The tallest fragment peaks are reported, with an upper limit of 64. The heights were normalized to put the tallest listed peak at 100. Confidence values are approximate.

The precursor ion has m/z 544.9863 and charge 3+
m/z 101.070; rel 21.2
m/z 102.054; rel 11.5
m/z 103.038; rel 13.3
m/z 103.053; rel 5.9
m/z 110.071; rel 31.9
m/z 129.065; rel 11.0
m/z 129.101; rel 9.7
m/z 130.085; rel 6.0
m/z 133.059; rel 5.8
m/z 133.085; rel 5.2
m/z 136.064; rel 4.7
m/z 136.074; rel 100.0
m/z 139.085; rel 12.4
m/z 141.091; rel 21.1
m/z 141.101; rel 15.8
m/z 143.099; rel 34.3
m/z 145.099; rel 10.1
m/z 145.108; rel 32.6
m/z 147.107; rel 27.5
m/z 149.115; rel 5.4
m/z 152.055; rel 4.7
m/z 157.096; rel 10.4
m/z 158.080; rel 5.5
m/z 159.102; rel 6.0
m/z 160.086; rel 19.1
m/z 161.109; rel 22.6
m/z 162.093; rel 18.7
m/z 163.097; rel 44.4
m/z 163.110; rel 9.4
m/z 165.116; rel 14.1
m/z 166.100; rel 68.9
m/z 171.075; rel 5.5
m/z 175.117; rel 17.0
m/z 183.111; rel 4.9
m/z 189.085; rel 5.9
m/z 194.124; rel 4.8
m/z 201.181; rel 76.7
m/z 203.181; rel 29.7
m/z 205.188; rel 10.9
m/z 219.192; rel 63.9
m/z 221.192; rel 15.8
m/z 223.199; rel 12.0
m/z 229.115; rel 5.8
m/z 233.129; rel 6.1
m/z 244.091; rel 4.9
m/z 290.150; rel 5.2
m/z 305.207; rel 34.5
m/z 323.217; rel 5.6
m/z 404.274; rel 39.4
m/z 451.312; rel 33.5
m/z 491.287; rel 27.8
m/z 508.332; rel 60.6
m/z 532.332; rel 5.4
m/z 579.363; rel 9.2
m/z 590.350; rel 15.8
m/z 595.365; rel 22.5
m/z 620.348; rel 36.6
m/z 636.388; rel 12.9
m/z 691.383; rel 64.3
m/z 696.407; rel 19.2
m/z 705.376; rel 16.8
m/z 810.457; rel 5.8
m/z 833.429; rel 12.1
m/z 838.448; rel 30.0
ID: (+304.21)-VSEAFVTSGK(+304.21)
How sure: almost certain, 99%
Chemical formula: C59[13C]14H121N17[15N]2O22
Monoisotopic mass: 1631.9344 Da
Explained intensity: 27%
Bonds covered: 8 of 9
Neutral mass: 1631.937 Da
Identified fragments:
102.054,Imm-E
305.207,whole tag
404.274,b1+
451.312,y1+
508.332,y2+
595.365,y3+
620.348,b3+
691.383,b4+
696.407,y4+
810.457,a5+
838.448,b5+

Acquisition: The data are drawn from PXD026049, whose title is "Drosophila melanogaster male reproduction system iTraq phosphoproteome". In terms of species, the sample is from Drosophila melanogaster. Conditions of this sample: material: male reproductive system (testis, accessory gland, ejaculatory duct, ejaculatory bulb); extract: TiO2 phosphopeptide enrichment; mixed conditions: Wolbachia wMel-infected and uninfected males, 3 replicates each. enzyme=trypsin. Acquisition: HCD on Q Exactive HF.